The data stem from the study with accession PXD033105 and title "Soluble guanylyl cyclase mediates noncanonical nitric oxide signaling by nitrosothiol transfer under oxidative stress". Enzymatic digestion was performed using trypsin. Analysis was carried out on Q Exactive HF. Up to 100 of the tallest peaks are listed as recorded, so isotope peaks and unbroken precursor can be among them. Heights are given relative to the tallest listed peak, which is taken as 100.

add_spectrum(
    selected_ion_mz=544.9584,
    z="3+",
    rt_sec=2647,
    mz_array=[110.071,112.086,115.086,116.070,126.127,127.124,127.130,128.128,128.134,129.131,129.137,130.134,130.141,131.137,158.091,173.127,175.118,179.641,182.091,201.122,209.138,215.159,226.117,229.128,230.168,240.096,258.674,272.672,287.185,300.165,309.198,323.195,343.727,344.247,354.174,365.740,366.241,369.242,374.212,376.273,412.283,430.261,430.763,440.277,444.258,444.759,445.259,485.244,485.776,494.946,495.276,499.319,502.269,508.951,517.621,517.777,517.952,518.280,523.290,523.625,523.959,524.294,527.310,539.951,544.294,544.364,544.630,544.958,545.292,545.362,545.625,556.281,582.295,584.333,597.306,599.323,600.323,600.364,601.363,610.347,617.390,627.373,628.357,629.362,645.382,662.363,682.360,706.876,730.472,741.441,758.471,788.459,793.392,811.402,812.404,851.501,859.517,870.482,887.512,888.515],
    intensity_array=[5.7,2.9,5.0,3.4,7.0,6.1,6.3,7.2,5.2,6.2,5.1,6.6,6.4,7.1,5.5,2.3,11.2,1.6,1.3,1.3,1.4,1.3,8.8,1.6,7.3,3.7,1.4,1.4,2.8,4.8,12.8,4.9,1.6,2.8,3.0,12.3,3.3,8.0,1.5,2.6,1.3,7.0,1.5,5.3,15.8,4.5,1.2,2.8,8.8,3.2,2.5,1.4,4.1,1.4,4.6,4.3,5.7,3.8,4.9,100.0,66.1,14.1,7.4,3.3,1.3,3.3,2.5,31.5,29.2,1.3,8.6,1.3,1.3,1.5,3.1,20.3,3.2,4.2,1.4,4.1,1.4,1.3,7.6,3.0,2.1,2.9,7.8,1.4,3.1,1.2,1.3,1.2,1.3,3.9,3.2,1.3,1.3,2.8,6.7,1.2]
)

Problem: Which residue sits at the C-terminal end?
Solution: Arginine (R).

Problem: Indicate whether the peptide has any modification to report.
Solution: Yes, the peptide has a TMT 6/10/11-plex tag on the N-terminus and oxidation on M7.

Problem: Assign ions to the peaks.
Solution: 175.118 [y1], 374.212 [y3], 502.269 [y4], 599.323 [y5], 300.165 [y5(2+)], 272.672 [b3(2+)], 645.382 [b4], 323.195 [b4(2+)], 758.471 [b5], 887.512 [b6], 444.258 [b6(2+)], 517.777 [b7(2+)], 158.091 [y1-NH3], 229.128 [y2-NH3], 485.244 [y4-NH3], 582.295 [y5-NH3], 682.360 [y6-CH4SO], 811.402 [y7-CH4SO], 440.277 [b2-NH3], 527.310 [b3-NH3], 627.373 [b4-H2O], 628.357 [b4-NH3], 741.441 [b5-NH3], 870.482 [b6-NH3], 617.390 [a4], 730.472 [a5], 859.517 [a6], 523.625 [p-CH4SO(3+)], 544.958 [p(3+)], 354.174 [internal PQQ], 112.086 [imm(R-NH3)], 230.168 [whole tag], 126.127 [reporter], 127.124 [reporter], 127.130 [reporter], 128.128 [reporter], 128.134 [reporter], 129.131 [reporter], 129.137 [reporter], 130.134 [reporter], 130.141 [reporter], 131.137 [reporter], 444.759 [b6(2+)+i], 445.259 [b6(2+)+2i], 518.280 [b7(2+)+i], 523.959 [p-CH4SO(3+)+i], 524.294 [p-CH4SO(3+)+2i], 545.292 [p(3+)+i], 545.625 [p(3+)+2i], 600.323 [y5+i], 629.362 [b4-NH3+i], 812.404 [y7-CH4SO+i], 888.515 [b6+i]

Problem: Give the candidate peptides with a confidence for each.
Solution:
1) [TMT6plex]-RASTIEM[Oxidation]PQQAR (99%)

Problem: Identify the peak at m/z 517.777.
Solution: It is b7(2+) at m/z 517.777: the first 7 residues (RASTIEM), charge 2+.

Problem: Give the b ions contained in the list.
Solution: b3, b4, b5, b6 and b7.

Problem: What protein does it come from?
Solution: Phospholamban (Pln, P61014, Mus musculus), residues 14 to 25.

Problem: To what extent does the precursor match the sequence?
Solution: The m/z should be 544.9612 in theory, so the error is -5.1 ppm.